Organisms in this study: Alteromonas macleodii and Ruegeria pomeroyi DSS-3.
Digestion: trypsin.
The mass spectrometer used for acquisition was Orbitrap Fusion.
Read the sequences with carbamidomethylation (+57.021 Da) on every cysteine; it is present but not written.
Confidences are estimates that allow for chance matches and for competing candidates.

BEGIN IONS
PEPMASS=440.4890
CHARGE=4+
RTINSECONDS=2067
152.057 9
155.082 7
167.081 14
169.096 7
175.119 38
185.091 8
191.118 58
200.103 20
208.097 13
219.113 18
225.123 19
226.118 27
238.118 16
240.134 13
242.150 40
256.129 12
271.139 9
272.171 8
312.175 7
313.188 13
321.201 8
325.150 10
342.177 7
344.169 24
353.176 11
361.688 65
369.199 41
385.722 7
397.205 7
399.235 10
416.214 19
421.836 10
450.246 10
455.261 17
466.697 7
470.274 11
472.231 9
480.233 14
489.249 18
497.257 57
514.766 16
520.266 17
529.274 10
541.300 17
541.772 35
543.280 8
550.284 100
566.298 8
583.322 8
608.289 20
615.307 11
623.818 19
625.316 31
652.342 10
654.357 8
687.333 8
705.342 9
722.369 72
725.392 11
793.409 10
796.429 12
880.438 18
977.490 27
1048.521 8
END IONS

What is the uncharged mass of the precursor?
Applying (m/z − 1.00728) × 4 yields 1757.927 Da.

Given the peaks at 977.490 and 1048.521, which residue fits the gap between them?
Difference 71.031, in line with alanine (A) (residue mass 71.037).

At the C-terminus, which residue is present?
R (arginine).

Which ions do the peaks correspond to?
m/z 167.08: internal-PS-H2O
m/z 169.10: internal-AP
m/z 175.12: y1
m/z 185.09: internal-PS
m/z 200.10: internal-QA
m/z 225.12: b2-NH3
m/z 226.12: internal-PQ
m/z 238.12: internal-APS-H2O
m/z 242.15: b2
m/z 256.13: internal-APS
m/z 271.14: internal-QAA
m/z 312.18: y2
m/z 313.19: b3
m/z 342.18: internal-QAAA
m/z 353.18: y6-NH3++
m/z 361.69: y6++
m/z 369.20: y3
m/z 397.21: y7++
m/z 399.24: internal-AAQK
m/z 455.26: b5
m/z 480.23: y4-NH3
m/z 489.25: y9++
m/z 497.26: y4
m/z 566.30: b6-NH3
m/z 583.32: b6
m/z 608.29: y5-NH3
m/z 625.32: y5
m/z 705.34: y6-NH3
m/z 722.37: y6
m/z 793.41: y7
m/z 880.44: y8
m/z 977.49: y9
m/z 1048.52: y10

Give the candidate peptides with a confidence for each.
LQAAAQKAPSAPQQGHR (almost certain)